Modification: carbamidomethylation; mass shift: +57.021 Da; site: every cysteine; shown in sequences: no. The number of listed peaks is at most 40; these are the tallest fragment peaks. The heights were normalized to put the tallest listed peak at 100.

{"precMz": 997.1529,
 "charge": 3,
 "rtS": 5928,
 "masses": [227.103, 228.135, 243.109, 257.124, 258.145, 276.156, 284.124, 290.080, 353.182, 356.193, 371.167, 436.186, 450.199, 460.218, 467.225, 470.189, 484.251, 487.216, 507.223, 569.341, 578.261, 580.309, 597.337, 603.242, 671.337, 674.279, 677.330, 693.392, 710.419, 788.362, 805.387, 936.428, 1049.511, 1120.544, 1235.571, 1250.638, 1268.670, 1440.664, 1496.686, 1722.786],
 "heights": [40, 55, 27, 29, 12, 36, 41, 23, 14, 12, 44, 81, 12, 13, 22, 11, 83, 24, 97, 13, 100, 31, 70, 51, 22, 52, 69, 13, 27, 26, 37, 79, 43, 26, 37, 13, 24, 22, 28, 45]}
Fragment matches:
int PE: 227.103
b2: 228.135
int NQ: 243.109
int QQ: 257.124
y2-H2O: 258.145
y2: 276.156
int DAP: 284.124
int CE: 290.080
b3: 356.193
int NQQ: 371.167
y3: 436.186
b4-NH3: 467.225
b4: 484.251
y4: 507.223
a5: 569.341
y5: 578.261
b5-NH3: 580.309
b5: 597.337
int PEGGFD: 603.242
y6: 677.330
b6-NH3: 693.392
b6: 710.419
y7-NH3: 788.362
y7: 805.387
y8: 936.428
y9: 1049.511
y10: 1120.544
y11: 1235.571
b12-NH3: 1250.638
y14: 1496.686
y16: 1722.786
Proposed peptide: INQQIISGNLDAPEGGFDALMQVAACEK
Est. probability: 99%
Modified residues: only the fixed ones
Calculated monoisotopic mass: 2988.4321 Da
Precursor mass error: +1.6 ppm
Bond coverage: 17 of 27
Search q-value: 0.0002
Stretches of unproven order: I1-N2, S7-A12, P13-E14, G15-F17, E27-K28

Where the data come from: The proteins underwent trypsin digestion. Which instrument? Q Exactive.